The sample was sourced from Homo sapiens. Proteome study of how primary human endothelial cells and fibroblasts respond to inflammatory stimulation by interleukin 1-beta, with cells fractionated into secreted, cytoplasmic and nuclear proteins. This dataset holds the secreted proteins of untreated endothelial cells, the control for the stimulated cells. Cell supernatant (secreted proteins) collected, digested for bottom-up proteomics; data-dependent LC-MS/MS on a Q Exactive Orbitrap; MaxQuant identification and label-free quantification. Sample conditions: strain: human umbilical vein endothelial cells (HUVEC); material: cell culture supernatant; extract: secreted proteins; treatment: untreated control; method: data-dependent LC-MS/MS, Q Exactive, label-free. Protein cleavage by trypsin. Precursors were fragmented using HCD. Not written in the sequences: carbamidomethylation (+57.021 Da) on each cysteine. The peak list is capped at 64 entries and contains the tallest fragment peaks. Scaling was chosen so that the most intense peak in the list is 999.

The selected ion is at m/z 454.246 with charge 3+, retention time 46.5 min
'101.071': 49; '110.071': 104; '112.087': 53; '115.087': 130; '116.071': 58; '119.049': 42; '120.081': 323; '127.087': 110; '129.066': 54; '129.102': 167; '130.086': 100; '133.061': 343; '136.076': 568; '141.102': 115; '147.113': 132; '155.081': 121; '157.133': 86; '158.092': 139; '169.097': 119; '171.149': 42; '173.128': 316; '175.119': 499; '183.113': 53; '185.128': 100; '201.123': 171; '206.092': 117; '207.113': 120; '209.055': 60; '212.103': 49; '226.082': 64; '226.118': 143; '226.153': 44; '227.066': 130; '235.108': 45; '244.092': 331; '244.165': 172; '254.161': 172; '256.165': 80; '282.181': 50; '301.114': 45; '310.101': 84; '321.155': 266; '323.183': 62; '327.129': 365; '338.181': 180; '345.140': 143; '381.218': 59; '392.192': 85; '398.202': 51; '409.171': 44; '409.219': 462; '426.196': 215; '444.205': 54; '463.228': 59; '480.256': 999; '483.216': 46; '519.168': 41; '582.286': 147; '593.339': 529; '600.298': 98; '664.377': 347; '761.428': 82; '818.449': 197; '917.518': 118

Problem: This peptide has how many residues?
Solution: It has 13 residues.

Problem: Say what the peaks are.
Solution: 480.256 [y(4)+]; 136.076 [imm(Y)]; 593.339 [y(5)+]; 175.119 [y(1)+]; 409.219 [y(3)+]; 327.129 [b(3)-H2O+]; 664.377 [y(6)+]; 244.092 [b(2)+]; 173.128 [internal TV-CO]; 321.155 [y(2)-NH3+]; 426.196 [b(4)-H2O+]; 818.449 [y(8)+]; 338.181 [y(2)+]; 201.123 [internal TV]; 582.286 [b(6)-H2O+]; 345.140 [b(3)+]; 226.118 [internal GPA]; 158.092 [y(1)-NH3+]; 227.066 [b(2)-NH3+]; 155.081 [internal GP]; 207.113 [internal AY-CO]; 169.097 [internal PA]; 917.518 [y(9)+]; 141.102 [internal PA-CO]; 127.087 [internal GP-CO]; 185.128 [internal AL]; 600.298 [b(6)+]; 157.133 [internal AL-CO]; 392.192 [y(3)-NH3+]; 761.428 [y(7)+]; 256.165 [internal VVG]; 226.082 [b(2)-H2O+]; 381.218 [y(7)++]; 463.228 [y(4)-NH3+]; 444.205 [b(4)+]; 112.087 [imm(R-NH3)]; 183.113 [internal TV-H2O]; 282.181 [internal PAL]; 101.071 [imm(Q)]; 235.108 [internal AY]

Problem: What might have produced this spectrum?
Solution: DQTVVGPALAAYR (99%)

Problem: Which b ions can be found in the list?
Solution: b2, b3, b4 and b6.

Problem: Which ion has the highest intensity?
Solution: That's y(4)+ at m/z 480.256, in other words the last 4 residues (AAYR), charge 1+.

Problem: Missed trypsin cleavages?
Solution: The peptide contains none.